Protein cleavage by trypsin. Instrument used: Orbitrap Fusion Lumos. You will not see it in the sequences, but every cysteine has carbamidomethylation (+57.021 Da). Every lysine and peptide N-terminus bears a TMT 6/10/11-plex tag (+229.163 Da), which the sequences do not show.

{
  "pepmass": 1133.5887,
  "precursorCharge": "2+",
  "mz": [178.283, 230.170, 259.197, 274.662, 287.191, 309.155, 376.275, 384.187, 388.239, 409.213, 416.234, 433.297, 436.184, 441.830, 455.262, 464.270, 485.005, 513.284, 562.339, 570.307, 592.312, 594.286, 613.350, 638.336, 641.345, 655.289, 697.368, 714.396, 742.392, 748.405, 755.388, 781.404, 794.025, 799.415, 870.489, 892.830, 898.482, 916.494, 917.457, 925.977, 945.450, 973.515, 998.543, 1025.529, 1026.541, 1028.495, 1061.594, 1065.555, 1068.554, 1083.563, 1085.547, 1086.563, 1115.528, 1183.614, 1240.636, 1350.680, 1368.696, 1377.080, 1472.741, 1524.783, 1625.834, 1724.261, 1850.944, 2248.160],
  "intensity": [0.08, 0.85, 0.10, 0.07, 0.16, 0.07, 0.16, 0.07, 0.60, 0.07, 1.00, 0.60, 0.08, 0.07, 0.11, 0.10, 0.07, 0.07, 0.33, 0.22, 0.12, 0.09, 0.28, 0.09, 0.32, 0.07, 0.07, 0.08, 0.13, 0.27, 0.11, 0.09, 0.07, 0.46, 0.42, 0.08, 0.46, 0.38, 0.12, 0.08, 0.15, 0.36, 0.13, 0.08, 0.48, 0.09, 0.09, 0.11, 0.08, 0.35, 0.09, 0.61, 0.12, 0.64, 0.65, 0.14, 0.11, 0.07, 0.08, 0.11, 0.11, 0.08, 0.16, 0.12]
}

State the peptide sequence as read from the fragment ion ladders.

Charge 2+ and m/z 1133.5887 put the neutral mass of the precursor at 2265.163 Da.

Series: y; read from: C-terminus; start: water plus a proton (19.018):
y1 376.275: +357.257 = K(+229.16)
y2 433.297: +57.022 = G
y3 562.339: +129.042 = E
y(n) 748.405: +186.066 = a gap consistent with W, or A + D, or E + G
y(n) 916.494: +168.089 = a gap consistent with A + P
y(n) 973.515: +57.021 = G
y(n) 1086.563: +113.048 = P(+15.99)
y(n) 1183.614: +97.051 = P
y(n) 1240.636: +57.022 = G
y(n) 1368.696: +128.060 = Q
y(n) 1524.783: +156.087 = a gap consistent with R, or G + V
y(n) 1625.834: +101.051 = T
y(n) 1850.944: +225.110 = a gap consistent with P + Q
Step from the last y ion to MH+: 415.23 = a gap consistent with W, or A + D, or E + G, after taking off the terminal +229.16

b series (read from the N-terminus; start 1.007, a proton):
b1 287.191: +286.184 = G with the terminal +229.16
b2 416.234: +129.043 = E
b3 513.284: +97.050 = P
b4 570.307: +57.023 = G
b5 641.345: +71.038 = A
b6 742.392: +101.047 = T
b7 799.415: +57.023 = G
b8 898.482: +99.067 = V
b9 1026.541: +128.059 = Q
b10 1083.563: +57.022 = G
b(n) 1350.680: +267.117 = an open gap

Reading, N- to C-terminus: GEPGATGVQGPP[+15.9949]G<gap 168.089><gap 186.066>EGK (unresolved stretches are given as masses).

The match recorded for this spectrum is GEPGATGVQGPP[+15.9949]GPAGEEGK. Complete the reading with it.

PA accounts for the 168.089 gap (calc. 168.090).
GE accounts for the 186.066 gap (calc. 186.064).
Total: 2265.164 Da calculated, 2265.163 Da from the precursor.

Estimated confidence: 0.90
Ion assignments: {"376.275": "y1", "433.297": "y2", "562.339": "y3", "748.405": "y5", "916.494": "y7", "973.515": "y8", "1086.563": "y9", "1183.614": "y10", "592.312": "y10++", "1240.636": "y11", "1368.696": "y12", "1524.783": "y14", "1625.834": "y15", "1850.944": "y18", "925.977": "y18++", "287.191": "b1", "416.234": "b2", "513.284": "b3", "570.307": "b4", "641.345": "b5", "742.392": "b6", "799.415": "b7", "898.482": "b8", "1026.541": "b9", "1083.563": "b10", "1350.680": "b13", "1068.554": "y9-H2O", "917.457": "y18-NH3++", "781.404": "b7-H2O", "1065.555": "b10-H2O", "259.197": "a1", "388.239": "a2", "613.350": "a5", "714.396": "a6", "870.489": "a8", "998.543": "a9", "384.187": "int. PGATG", "230.170": "tag ion"}